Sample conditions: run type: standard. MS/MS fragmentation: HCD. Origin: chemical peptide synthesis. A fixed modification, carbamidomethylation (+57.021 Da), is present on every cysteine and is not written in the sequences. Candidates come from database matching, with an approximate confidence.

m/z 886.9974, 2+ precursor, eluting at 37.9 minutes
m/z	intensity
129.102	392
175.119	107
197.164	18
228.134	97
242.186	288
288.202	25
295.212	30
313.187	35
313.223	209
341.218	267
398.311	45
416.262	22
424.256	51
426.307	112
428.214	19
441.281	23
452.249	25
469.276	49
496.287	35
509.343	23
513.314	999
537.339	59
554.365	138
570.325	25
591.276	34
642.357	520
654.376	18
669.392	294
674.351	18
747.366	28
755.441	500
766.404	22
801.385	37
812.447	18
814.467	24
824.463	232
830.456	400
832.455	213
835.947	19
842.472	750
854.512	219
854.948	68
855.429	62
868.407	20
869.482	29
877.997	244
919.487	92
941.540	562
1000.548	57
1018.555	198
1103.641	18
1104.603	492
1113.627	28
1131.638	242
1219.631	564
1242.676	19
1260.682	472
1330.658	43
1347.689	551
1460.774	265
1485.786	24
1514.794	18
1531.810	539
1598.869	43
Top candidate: IKALQDYSVIEPQIR
P(correct): 99%
Formula: C80H133N21O24; Calculated monoisotopic mass: 1771.9832 Da; Mass error: -1.7 ppm; Share of listed intensity explained: 79%; Cleavages seen: 14 of 14; Observed mass: 1771.980 Da; Order not shown by the fragments: none
Peak assignments: 175.12 [y1]; 242.19 [b2]; 288.20 [y2]; 295.21 [b3-H2O]; 313.19 [int ALQ]; 313.22 [b3]; 398.31 [a4]; 416.26 [y3]; 426.31 [b4]; 428.21 [int ALQD]; 441.28 [int KALQ]; 496.29 [y4-NH3]; 513.31 [y4]; 537.34 [b5-NH3]; 554.37 [b5]; 642.36 [y5]; 669.39 [b6]; 674.35 [y11++]; 755.44 [y6]; 766.40 [y13++]; 830.46 [y14++]; 832.46 [b7]; 854.51 [y7]; 878.00 [prec-H2O++]; 919.49 [b8]; 941.54 [y8]; 1000.55 [b9-H2O]; 1018.56 [b9]; 1103.64 [a10]; 1104.60 [y9]; 1113.63 [b10-H2O]; 1131.64 [b10]; 1219.63 [y10]; 1242.68 [b11-H2O]; 1260.68 [b11]; 1330.66 [y11-NH3]; 1347.69 [y11]; 1460.77 [y12]; 1485.79 [b13]; 1514.79 [y13-NH3]; 1531.81 [y13]; 1598.87 [b14]